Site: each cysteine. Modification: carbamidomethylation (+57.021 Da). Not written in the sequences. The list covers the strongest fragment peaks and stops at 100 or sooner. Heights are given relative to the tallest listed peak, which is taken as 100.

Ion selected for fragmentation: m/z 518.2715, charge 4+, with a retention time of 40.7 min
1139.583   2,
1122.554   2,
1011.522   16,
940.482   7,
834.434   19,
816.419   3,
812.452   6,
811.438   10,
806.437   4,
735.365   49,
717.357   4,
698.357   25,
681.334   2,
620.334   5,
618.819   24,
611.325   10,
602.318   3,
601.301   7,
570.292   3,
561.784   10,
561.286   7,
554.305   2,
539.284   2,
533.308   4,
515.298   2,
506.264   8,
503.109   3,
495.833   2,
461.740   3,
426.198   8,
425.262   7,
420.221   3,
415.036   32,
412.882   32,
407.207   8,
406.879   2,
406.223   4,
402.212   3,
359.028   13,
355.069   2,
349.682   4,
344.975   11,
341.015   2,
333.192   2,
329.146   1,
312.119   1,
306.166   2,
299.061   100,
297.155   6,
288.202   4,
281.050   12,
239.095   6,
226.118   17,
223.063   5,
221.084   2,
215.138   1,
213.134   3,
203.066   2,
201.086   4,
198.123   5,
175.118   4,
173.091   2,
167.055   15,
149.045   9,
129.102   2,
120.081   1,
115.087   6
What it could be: {"KGFSLSDVPQAEISGEHLR": 0.99}
Modified residues: none
Monoisotopic mass: 2069.0542 Da
Precursor mass error: +1.3 ppm
Intensity explained: 58%
From protein: Glypican-1 (GPC1, P35052)
Protein positions: 42-60
Neutral mass: 2069.057 Da
Order not fixed by the main ion series: K1-F3
Ions assigned: imm(F) at 120.081; AE-CO internal at 173.091; y1 at 175.118; PQ-CO internal at 198.123; AE internal at 201.086; SD internal at 203.066; y3²⁺ at 213.134; PQ internal at 226.118; y2 at 288.202; PQA internal at 297.155; y5²⁺ at 306.166; QAE internal at 329.146; b3 at 333.192; y6²⁺ at 349.682; b4-H2O at 402.212; y7²⁺ at 406.223; y11³⁺ at 412.882; b4 at 420.221; y3 at 425.262; PQAE internal at 426.198; y8-H2O²⁺ at 461.740; y9²⁺ at 506.264; b5-H2O at 515.298; b5 at 533.308; PQAEI internal at 539.284; y4 at 554.305; y10-H2O²⁺ at 561.286; y10-NH3²⁺ at 561.784; y10²⁺ at 570.292; y5 at 611.325; y11²⁺ at 618.819; b6 at 620.334; y6-NH3 at 681.334; y6 at 698.357; b7-H2O at 717.357; b7 at 735.365; a8 at 806.437; y7 at 811.438; b8-H2O at 816.419; b8 at 834.434; y8 at 940.482; y9 at 1011.522; y10-NH3 at 1122.554; y10 at 1139.583

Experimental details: The sample originates from Homo sapiens. Fragmentation method: HCD.